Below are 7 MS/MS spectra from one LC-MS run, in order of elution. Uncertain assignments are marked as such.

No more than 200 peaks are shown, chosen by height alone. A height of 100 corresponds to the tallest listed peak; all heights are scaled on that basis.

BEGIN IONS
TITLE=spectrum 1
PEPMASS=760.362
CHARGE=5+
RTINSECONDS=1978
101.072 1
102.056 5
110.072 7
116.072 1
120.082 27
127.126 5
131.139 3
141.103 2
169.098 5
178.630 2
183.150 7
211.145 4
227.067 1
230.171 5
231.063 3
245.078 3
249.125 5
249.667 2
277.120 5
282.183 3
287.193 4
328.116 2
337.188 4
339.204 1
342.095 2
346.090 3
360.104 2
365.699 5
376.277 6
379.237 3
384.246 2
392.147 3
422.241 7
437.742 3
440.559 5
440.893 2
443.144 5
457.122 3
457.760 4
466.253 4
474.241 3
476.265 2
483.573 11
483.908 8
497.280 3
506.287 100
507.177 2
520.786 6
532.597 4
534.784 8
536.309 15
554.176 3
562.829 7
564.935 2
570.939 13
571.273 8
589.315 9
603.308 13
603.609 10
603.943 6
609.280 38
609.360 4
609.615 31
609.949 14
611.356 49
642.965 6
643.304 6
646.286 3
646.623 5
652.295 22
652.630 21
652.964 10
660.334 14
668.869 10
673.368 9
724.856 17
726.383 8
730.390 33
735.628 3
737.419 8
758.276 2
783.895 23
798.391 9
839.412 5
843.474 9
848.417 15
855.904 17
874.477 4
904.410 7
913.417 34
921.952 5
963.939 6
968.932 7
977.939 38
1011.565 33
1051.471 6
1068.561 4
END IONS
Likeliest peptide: [+229.1629]-GPPQQHGHHNEFDDEFEDDDPLPAIGHC[+58.0055]K[+229.1629]
Chance of being right: 90%
Source protein: Formin-binding protein 1-like (FNBP1L, Q5T0N5)
Ion assignments:
ion	m/z
y1 +K[+229.1629]	376.277
b1 +[+229.1629]-G	287.193
b2 +P	384.246
b4 +PQ	609.360
b5 +Q	737.419
b6 +H	874.477
b6^2+	437.742
b7^2+ +G	466.253
b8 +H	1068.561
b8^2+	534.784
b9^2+ +H	603.308
b10^2+ +N	660.334
b10^3+	440.559
b11^2+ +E	724.856
b11^3+	483.573
b12^2+ +F	798.391
b12^3+	532.597
b13^2+ +D	855.904
b13^3+	570.939
b14^2+ +D	913.417
b14^3+	609.280
b15^2+ +E	977.939
b15^3+	652.295
b16^2+ +F	1051.471
b14-H2O^2+	904.410
b15-H2O^2+	968.932
int. PA-CO	141.103
int. PA	169.098
int. PL-CO	183.150
int. PL	211.145
int. DE-H2O	227.067
int. DD	231.063
int. DE	245.078
int. EF-CO	249.125
int. EF	277.120
int. LPA	282.183
int. DDP	328.116
int. PAIG	339.204
int. DDE-H2O	342.095
int. DDD	346.090
int. DDE	360.104
int. PLPA	379.237
int. EFD	392.147
int. DDDP	443.144
int. PAIGH	476.265
int. EFDD	507.177
imm. Q	101.072
imm. E	102.056
imm. H	110.072
imm. F	120.082
tag ion	230.171
reporter ion	127.126
reporter ion	131.139
b10^3+ 13C	440.893
b11^3+ 13C	483.908
b13^3+ 13C	571.273
b14^3+ 13C	609.615
b14^3+ 13C2	609.949
b15^3+ 13C	652.630
b15^3+ 13C2	652.964

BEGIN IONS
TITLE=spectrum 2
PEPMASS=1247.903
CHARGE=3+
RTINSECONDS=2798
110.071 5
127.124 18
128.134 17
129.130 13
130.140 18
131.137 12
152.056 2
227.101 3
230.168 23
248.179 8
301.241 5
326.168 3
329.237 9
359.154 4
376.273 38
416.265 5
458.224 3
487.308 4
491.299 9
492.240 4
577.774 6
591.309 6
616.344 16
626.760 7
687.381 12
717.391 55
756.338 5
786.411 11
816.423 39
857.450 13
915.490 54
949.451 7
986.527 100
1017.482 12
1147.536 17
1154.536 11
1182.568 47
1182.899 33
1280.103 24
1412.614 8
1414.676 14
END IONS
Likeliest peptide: [+229.1629]-VSAEAEVAPVS[+79.9663]PEVTQEVVEEHC[+58.0055]AS[+79.9663]PEDK[+229.1629]
Chance of being right: 85%
Competing matches: [+229.1629]-VSAEAEVAPVSPEVT[+79.9663]QEVVEEHC[+58.0055]AS[+79.9663]PEDK[+229.1629] (5%)
Source protein: Microtubule-associated protein 1B (MAP1B, P46821)
Ion assignments (top candidate):
ion	m/z
y1 +K[+229.1629]	376.273
y2 +D	491.299
y4 +PE	717.391
b1 +[+229.1629]-V	329.237
b2 +S	416.265
b3 +A	487.308
b4 +E	616.344
b5 +A	687.381
b6 +E	816.423
b7 +V	915.490
b8 +A	986.527
y5-H3PO4	786.411
y6-H3PO4	857.450
a1	301.241
int. PE	227.101
int. PEV	326.168
int. TQE	359.154
int. EVTQ	458.224
imm. H	110.071
tag ion	230.168
reporter ion	127.124
reporter ion	128.134
reporter ion	129.130
reporter ion	130.140
reporter ion	131.137

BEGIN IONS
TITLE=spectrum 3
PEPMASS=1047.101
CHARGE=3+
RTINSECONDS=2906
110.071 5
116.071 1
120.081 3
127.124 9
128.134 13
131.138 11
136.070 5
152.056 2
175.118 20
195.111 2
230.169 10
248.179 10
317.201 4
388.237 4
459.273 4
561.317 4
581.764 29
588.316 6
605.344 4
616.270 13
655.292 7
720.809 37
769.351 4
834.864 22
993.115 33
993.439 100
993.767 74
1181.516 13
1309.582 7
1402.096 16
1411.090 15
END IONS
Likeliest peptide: [TMT6plex]-SAAEM[Oxidation]YGS[Phospho]SFDLDYDFQRDYYDR
Chance of being right: 40%
Competing matches: [TMT6plex]-SAAEM[Oxidation]YGSS[Phospho]FDLDYDFQRDYYDR (35%); [TMT6plex]-SAAEM[Oxidation]Y[Phospho]GSSFDLDYDFQRDYYDR (15%)
Source protein: Isoform C1 of Heterogeneous nuclear ribonucleoproteins C1/C2 (HNRNPC, P07910-2)
Ion assignments (top candidate):
ion	m/z
y1 +R	175.118
y4 +YYD	616.270
y8^2+	581.764
y10^2+ +YD	720.809
y12^2+ +LD	834.864
b1 +[TMT6plex]-S	317.201
b2 +A	388.237
b3 +A	459.273
b4 +E	588.316
imm. F	120.081
tag ion	230.169
reporter ion	127.124
reporter ion	128.134
reporter ion	131.138

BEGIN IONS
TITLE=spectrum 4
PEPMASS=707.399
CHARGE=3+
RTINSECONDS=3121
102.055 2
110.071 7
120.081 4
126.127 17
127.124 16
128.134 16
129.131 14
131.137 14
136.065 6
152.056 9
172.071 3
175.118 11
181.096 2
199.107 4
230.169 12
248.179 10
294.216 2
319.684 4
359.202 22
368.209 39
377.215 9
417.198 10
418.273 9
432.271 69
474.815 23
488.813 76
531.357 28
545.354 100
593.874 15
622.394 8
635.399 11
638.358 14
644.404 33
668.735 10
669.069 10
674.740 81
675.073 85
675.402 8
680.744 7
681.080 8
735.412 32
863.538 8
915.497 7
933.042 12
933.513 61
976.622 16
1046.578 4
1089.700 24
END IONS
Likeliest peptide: [TMT6plex]-K[TMT6plex]FELLPTPPLS[Phospho]PSR
Chance of being right: 98%
Molecular formula: C90[13C]8H161N20[15N]2O27P
Bond coverage: 8 of 13
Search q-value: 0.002
Ion assignments:
ion	m/z
y1 +R	175.118
y3 +PS	359.202
y7^2+	417.198
b1^2+ +[TMT6plex]-K[TMT6plex]	294.216
b3 +FE	863.538
b3^2+	432.271
b4 +L	976.622
b4^2+	488.813
b5 +L	1089.700
b5^2+	545.354
b6^2+ +P	593.874
b7^2+ +T	644.404
y6-H3PO4	638.358
y6-H3PO4^2+	319.684
y7-H3PO4	735.412
y7-H3PO4^2+	368.209
y9-H3PO4	933.513
b7-H2O^2+	635.399
prec-H3PO4^3+	674.740
int. PT-H2O	181.096
int. PT	199.107
imm. E	102.055
imm. F	120.081
tag ion	230.169
reporter ion	126.127
reporter ion	127.124
reporter ion	128.134
reporter ion	129.131
reporter ion	131.137
prec-H3PO4^3+ 13C	675.073
prec-H3PO4^3+ 13C2	675.402

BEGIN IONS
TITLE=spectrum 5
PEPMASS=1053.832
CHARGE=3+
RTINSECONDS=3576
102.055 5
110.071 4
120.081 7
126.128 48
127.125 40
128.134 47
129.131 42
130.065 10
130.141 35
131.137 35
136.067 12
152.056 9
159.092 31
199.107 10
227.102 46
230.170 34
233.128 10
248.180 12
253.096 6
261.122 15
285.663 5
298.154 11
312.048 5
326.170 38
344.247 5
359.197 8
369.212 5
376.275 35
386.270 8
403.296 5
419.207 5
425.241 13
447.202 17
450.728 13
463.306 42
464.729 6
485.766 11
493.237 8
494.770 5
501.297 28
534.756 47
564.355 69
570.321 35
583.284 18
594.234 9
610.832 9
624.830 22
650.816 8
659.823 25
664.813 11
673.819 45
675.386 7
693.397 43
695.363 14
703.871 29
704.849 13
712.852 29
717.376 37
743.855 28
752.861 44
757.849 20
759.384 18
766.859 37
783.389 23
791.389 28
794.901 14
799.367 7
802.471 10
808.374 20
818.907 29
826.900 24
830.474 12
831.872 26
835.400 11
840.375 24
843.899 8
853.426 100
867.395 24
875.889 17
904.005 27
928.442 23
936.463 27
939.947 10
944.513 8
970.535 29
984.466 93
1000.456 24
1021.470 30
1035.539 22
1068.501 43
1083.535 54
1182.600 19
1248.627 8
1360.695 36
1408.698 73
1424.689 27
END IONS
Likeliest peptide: [+229.1629]-RDS[+79.9663]FIGTPYWM[+15.9949]APEVVMC[+58.0055]ETSK[+229.1629]
Chance of being right: 75%
Competing matches: [+229.1629]-RDS[+79.9663]FIGTPYWMAPEVVM[+15.9949]C[+58.0055]ETSK[+229.1629] (15%)
Source protein: STE20-like serine/threonine-protein kinase (SLK, Q9H2G2)
Ion assignments (top candidate):
ion	m/z
y1 +K[+229.1629]	376.275
y2 +S	463.306
y3 +T	564.355
y4 +E	693.397
b1 +[+229.1629]-R	386.270
b2 +D	501.297
b5 +S[+79.9663]FI	928.442
b5^2+	464.729
b6^2+ +G	493.237
b9^2+ +TPY	673.819
b10^2+ +W	766.859
b11^2+ +M[+15.9949]	840.375
b12^2+ +A	875.889
y4-H2O	675.386
b3-H3PO4	570.321
b3-H3PO4^2+	285.663
b4-H3PO4^2+	359.197
b5-H3PO4	830.474
b7-H2O	1068.501
b7-H3PO4^2+	494.770
b7-H2O^2+	534.756
b8-H2O^2+	583.284
b9-H3PO4^2+	624.830
b9-H2O^2+	664.813
b10-H2O^2+	757.849
b11-H3PO4^2+	791.389
b12-H3PO4^2+	826.900
b14-H3PO4^2+	939.947
int. PEV	326.170
int. IGTP	369.212
int. PEVV	425.241
int. PYW	447.202
int. PYWM[+15.9949]	594.234
imm. E	102.055
imm. F	120.081
imm. W	159.092
tag ion	230.170
reporter ion	126.128
reporter ion	127.125
reporter ion	128.134
reporter ion	129.131
reporter ion	130.141
reporter ion	131.137

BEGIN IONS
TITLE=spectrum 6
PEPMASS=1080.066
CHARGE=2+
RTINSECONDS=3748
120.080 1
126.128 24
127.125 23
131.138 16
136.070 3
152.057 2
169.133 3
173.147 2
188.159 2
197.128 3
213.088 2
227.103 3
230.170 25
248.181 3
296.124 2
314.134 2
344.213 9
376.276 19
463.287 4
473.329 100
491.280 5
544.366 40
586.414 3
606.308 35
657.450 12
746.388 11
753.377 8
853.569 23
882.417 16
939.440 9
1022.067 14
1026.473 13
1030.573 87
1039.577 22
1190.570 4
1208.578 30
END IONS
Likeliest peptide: [TMT6plex]-NFDFEGSLS[Phospho]PVIAPK[TMT6plex]
Chance of being right: 98%
Molecular formula: C91[13C]8H154N19[15N]2O30P
Bond coverage: 12 of 14
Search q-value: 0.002
Source protein: Anaphase-promoting complex subunit 1 (ANAPC1, Q9H1A4)
Ion assignments:
ion	m/z
y1 +K[TMT6plex]	376.276
y2 +P	473.329
y3 +A	544.366
y4 +I	657.450
y6 +PV	853.569
b1 +[TMT6plex]-N	344.213
b2 +F	491.280
b3 +D	606.308
b4 +F	753.377
b5 +E	882.417
b6 +G	939.440
b7 +S	1026.473
b9-H3PO4	1208.578
a2	463.287
int. PV-CO	169.133
int. PV	197.128
imm. F	120.080
tag ion	230.170
reporter ion	126.128
reporter ion	127.125
reporter ion	131.138

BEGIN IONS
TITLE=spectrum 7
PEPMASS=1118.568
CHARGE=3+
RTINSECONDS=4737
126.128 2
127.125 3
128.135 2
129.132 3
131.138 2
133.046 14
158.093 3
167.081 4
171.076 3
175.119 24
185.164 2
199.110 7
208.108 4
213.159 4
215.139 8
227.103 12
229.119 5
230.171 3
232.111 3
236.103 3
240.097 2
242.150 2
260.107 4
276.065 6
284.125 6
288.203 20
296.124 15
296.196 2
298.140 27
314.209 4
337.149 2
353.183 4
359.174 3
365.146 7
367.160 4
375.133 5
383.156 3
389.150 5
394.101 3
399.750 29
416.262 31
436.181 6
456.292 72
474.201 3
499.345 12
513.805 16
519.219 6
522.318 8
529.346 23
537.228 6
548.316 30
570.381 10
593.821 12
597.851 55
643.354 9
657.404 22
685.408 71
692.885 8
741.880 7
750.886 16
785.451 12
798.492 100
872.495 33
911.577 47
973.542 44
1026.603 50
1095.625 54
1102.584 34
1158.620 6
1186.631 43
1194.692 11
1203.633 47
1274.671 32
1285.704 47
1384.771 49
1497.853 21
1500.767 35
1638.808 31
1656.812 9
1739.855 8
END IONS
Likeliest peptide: [+229.1629]-LGVADIIDC[+58.0055]VVLTSS[+79.9663]PEATETSQQLQLR
Chance of being right: 70%
Competing matches: [+229.1629]-LGVADIIDC[+58.0055]VVLTS[+79.9663]SPEATETSQQLQLR (20%)
Source protein: NFATC2-interacting protein (NFATC2IP, Q8NCF5)
Ion assignments (top candidate):
ion	m/z
y1 +R	175.119
y2 +L	288.203
y3 +Q	416.262
y4 +L	529.346
y5 +Q	657.404
y7 +SQ	872.495
y8 +T	973.542
y9 +E	1102.584
y10 +T	1203.633
y11 +A	1274.671
y13 +PE	1500.767
y13^2+	750.886
b3 +[+229.1629]-LGV	499.345
b4 +A	570.381
b5 +D	685.408
b6 +I	798.492
b7 +I	911.577
b8 +D	1026.603
y1-NH3	158.093
y13-H2O^2+	741.880
y15-H3PO4	1656.812
int. VL-CO	185.164
int. VL	213.159
int. LT	215.139
int. PE	227.103
int. DI	229.119
int. QL	242.150
int. VLT-H2O	296.196
int. PEA	298.140
int. VLT	314.209
int. S[+79.9663]PE	394.101
tag ion	230.171
reporter ion	126.128
reporter ion	127.125
reporter ion	128.135
reporter ion	129.132
reporter ion	131.138

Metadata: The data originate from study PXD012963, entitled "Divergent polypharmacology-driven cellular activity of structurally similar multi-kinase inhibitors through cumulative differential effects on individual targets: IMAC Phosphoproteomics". Species sampled: Homo sapiens. Conditions of this sample: strain: NCI-H1155; material: cells; health: lung cancer cell line; dose: 1 µM; time: 3 h; extract: IMAC phosphopeptide enrichment; tmt channels: DMSO vehicle, foretinib, cabozantinib (duplicates each). Digestion enzyme: trypsin. The measurements were made on Q Exactive.